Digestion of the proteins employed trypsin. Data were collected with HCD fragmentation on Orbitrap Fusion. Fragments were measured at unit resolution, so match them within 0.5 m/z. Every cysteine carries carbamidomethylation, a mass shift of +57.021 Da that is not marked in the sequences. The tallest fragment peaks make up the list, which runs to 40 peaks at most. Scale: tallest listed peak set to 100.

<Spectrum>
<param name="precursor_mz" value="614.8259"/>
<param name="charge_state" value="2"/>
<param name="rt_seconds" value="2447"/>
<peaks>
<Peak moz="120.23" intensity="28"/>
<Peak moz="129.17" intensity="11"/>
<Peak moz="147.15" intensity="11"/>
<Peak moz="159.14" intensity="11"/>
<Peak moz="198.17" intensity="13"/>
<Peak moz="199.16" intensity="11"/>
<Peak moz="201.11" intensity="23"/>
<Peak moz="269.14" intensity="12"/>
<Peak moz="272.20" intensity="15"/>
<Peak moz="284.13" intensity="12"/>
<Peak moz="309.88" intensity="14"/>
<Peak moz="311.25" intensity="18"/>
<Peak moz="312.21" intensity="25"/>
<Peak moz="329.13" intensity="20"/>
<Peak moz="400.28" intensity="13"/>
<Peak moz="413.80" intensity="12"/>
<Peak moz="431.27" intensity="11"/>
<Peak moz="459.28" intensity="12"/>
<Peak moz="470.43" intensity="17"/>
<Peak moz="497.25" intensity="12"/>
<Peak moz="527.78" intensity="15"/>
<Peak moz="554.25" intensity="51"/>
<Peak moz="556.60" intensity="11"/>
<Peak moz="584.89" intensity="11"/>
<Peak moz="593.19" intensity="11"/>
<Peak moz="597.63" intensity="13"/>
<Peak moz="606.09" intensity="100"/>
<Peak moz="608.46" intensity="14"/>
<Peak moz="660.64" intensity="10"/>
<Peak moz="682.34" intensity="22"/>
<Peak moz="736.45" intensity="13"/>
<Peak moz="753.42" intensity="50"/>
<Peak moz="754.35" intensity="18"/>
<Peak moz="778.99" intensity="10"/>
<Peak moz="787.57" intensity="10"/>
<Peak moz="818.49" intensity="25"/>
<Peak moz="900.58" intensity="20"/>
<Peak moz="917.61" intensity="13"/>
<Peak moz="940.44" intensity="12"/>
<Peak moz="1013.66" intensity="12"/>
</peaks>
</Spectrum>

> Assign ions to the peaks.
272.20 y2 +PR, 400.28 y3 +Q, 497.25 y4 +P, 554.25 y5 +G, 682.34 y6 +Q, 753.42 y7 +A, 900.58 y8 +F, 1013.66 y9 +L, 329.13 b3 +QSL, 198.17 b2-18, 311.25 b3-18, 312.21 b3-17, 459.28 b4-17, 940.44 b9-17, 606.09 p-18^2, 120.23 imm F, 754.35 y7 M+1

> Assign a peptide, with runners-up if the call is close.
{"QSLFAQGPQPR": "confident"}

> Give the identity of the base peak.
For m/z 606.09, the assignment is p-18^2: the whole peptide after loss of water.

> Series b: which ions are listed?
b3.

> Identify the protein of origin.
Glycosyltransferase (KEC54_04145, A0AAX3WGX0), residues 292 to 302 (shared; other genes: 1).